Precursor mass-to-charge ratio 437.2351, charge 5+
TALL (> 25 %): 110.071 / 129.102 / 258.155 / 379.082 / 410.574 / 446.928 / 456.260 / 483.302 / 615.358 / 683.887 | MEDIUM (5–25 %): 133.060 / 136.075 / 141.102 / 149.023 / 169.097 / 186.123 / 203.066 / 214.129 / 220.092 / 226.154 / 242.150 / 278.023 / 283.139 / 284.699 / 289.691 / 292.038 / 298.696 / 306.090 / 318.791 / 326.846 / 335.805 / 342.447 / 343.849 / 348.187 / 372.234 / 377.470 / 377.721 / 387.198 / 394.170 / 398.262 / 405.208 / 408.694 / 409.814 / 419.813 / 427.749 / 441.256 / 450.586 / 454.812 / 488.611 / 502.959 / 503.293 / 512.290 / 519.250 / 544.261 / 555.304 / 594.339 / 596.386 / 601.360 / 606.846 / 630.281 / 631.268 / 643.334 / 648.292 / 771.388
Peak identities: 110.071 = H immonium; 133.060 = y1+; 136.075 = Y immonium; 141.102 = internal PA-CO; 169.097 = internal PA; 186.123 = internal GK; 203.066 = y2-NH3+; 220.092 = y2+; 226.154 = internal PK; 242.150 = b6+++; 258.155 = b2+; 289.691 = b5-H2O++; 298.696 = b5++; 348.187 = y3+; 387.198 = y4-H2O+; 405.208 = y4+; 408.694 = y8++; 410.574 = b10+++; 456.260 = b11+++; 483.302 = b4+; 488.611 = b12+++; 512.290 = b13+++; 519.250 = y5+; 544.261 = internal YSRH; 555.304 = b14+++; 596.386 = b5+; 606.846 = b10-NH3++; 615.358 = b10++; 630.281 = y6-H2O+; 631.268 = y6-NH3+; 648.292 = y6+; 683.887 = b11++
Best match: RTPKIQVYSRHPAENGKSN
Confidence: 99%
Mods: none; Molecular formula: C93H152N32O29; Theoretical neutral mass: 2181.1403 Da; Matched intensity: 54%; Protein: Beta-2-microglobulin (B2M, P61769); Residues: 23-41; Measured neutral mass: 2181.139 Da; Stretches of unproven order: R1-T2, P3-K4, V7-R10

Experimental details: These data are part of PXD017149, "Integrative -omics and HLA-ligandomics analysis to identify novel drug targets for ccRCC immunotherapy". Source organism: Homo sapiens. Sample conditions: material: tumor tissue; clinical group: clear cell renal cell carcinoma; extract: HLA class II peptides (Tü39 and L243 immunoprecipitation). The peptides were analyzed without enzymatic digestion. The peptide ions were fragmented by HCD; the mass spectrometer was LTQ Orbitrap.